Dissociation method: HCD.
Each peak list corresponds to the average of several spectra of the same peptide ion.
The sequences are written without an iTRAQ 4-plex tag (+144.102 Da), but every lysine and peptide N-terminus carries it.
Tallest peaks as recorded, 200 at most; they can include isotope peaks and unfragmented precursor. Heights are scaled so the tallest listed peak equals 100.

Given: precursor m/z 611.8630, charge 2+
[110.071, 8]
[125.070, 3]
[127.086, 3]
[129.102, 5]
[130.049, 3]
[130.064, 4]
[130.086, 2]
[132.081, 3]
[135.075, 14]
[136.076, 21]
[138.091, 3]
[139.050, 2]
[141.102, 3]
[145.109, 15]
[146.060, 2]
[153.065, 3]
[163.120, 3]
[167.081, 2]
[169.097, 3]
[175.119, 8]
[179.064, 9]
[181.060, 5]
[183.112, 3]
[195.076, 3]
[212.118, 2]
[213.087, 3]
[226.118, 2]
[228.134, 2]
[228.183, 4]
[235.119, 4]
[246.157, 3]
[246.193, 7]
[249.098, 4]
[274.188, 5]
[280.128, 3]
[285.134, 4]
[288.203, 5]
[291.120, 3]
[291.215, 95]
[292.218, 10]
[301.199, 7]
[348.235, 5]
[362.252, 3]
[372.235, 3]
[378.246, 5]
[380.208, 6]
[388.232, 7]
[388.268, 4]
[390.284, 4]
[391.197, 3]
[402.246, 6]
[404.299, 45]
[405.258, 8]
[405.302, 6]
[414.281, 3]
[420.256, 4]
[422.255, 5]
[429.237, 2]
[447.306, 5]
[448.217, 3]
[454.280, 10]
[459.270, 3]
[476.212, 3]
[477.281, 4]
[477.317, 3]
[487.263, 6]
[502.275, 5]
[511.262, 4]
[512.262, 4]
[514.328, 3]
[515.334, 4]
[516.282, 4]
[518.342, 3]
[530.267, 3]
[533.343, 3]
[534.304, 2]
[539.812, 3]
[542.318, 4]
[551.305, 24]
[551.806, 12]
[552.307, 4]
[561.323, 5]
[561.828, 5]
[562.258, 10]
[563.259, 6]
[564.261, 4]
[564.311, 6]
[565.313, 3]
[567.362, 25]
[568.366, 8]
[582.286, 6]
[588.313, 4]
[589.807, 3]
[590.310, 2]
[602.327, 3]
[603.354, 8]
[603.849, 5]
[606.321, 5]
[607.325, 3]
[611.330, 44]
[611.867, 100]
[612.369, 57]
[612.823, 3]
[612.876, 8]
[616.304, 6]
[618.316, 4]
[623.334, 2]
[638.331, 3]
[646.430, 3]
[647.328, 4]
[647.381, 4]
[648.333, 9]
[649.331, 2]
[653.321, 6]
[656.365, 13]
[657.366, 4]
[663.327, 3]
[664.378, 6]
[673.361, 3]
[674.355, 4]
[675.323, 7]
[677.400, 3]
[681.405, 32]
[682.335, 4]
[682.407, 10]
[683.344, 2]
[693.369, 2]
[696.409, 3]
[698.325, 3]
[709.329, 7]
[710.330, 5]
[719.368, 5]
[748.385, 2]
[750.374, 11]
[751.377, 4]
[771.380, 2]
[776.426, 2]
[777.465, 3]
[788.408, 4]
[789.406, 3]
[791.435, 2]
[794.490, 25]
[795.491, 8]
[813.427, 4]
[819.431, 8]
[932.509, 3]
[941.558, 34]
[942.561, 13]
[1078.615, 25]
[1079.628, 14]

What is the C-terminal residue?
Lysine, K.

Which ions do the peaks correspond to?
291.215 (y1 +K), 404.299 (y2 +L), 567.362 (y3 +Y), 681.405 (y4 +N), 794.490 (y5 +L), 941.558 (y6 +F), 429.237 (b2 +HF), 542.318 (b3 +L), 656.365 (b4 +N), 819.431 (b5 +Y), 932.509 (b6 +L), 274.188 (y1-NH3), 664.378 (y4-NH3), 777.465 (y5-NH3), 514.328 (a3), 791.435 (a5), 603.354 (precursor-NH3²⁺), 611.867 (precursor²⁺), 228.134 (internal LN), 391.197 (internal LNY), 110.071 (immonium H), 136.076 (immonium Y), 145.109 (whole tag), 292.218 (y1 13C), 405.302 (y2 13C), 568.366 (y3 13C), 603.849 (precursor-NH3²⁺ 13C), 612.369 (precursor²⁺ 13C), 612.876 (precursor²⁺ 13C2), 657.366 (b4 13C), 682.407 (y4 13C), 795.491 (y5 13C), 942.561 (y6 13C)

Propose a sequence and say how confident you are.
HFLNYLK
Reliability: 99%

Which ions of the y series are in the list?
y1, y2, y3, y4, y5 and y6.